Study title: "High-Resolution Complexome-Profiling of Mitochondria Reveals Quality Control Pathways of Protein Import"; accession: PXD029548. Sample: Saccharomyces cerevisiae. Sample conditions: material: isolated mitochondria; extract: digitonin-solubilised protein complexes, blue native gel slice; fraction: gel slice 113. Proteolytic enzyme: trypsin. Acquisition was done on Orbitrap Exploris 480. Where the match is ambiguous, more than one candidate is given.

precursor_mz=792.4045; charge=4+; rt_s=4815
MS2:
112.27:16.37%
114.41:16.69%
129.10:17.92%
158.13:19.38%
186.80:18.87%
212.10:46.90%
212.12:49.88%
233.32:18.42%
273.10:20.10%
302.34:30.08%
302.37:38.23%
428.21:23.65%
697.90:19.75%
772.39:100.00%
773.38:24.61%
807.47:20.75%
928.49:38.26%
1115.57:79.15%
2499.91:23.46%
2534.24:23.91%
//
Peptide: KLGPLQGSM[+15.9949]PPELVC[+57.0215]PPYAPGETKEDIAR (toss-up, 60%); else something unlisted (toss-up, 40%)
Matched peaks:
y14 2+: 772.39
b9: 928.49
y10: 1115.57